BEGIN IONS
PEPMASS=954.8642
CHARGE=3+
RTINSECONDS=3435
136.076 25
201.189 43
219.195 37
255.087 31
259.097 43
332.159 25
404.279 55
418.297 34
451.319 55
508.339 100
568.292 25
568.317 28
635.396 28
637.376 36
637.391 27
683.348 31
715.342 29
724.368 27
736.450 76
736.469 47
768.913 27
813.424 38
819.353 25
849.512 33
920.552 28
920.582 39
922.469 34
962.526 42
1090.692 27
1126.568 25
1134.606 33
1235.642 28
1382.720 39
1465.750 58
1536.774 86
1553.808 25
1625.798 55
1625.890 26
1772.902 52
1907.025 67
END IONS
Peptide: [+304.2054]-VLDTTGAGDTFTAAFAVALVEGK[+304.2054] (prob. 90%)
Theoretical neutral mass: 2861.5636 Da; Precursor error: +2.5 ppm; Backbone bonds with an ion: 10 of 22; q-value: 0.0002; Neutral mass: 2861.571 Da; Order not fixed by the main ion series: L2-D9, T12-F15, A16-V17, A18-L19
Peak labels:
508.339,y2
1536.774,b13-H2O
736.450,y4
1465.750,b12-H2O
451.319,y1
404.279,b1
1772.902,b15
1382.720,b11
920.582,y6
637.376,y3
1134.606,b9
1235.642,b10
1090.692,y8

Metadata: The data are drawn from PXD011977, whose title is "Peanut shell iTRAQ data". This sample is of Arachis hypogaea origin. The sample: run type: fraction series; material: shell; extract: high-pH reversed-phase peptide fraction; itraq channels: mixed treatment conditions. The sample was digested using trypsin. The instrument in this experiment was TripleTOF 5600.